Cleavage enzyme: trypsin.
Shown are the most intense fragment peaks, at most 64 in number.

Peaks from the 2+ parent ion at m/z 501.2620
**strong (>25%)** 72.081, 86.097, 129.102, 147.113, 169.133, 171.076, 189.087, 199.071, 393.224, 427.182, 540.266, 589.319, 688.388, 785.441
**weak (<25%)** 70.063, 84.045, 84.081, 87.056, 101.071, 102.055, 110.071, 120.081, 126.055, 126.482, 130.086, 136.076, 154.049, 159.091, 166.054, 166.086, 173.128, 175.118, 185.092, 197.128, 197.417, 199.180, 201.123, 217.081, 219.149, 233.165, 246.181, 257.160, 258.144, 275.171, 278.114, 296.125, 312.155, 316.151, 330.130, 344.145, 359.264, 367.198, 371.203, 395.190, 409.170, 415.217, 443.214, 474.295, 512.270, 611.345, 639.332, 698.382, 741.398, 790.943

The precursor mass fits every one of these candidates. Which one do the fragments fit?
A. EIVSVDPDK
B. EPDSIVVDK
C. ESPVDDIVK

C - ESPVDDIVK.

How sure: 99%
Fragment ions:
589.32: y5
393.22: y7^2+
688.39: y6
169.13: int PV-CO
785.44: y7
147.11: y1
86.10: imm. L/I
427.18: int PVDD
189.09: a2
129.10: y1-H2O
199.07: b2-H2O
540.27: int PVDDI
72.08: imm. V
246.18: y2
130.09: y1-NH3
344.15: int DDI
197.13: int PV
474.30: y4
312.16: int PVD
84.08: imm. K-NH3
296.13: b3-H2O
359.26: y3
217.08: b2
443.21: int VDDI
102.06: a1
84.05: imm. E-H2O
639.33: int PVDDIV
330.13: int VDD
395.19: b4-H2O
185.09: int SP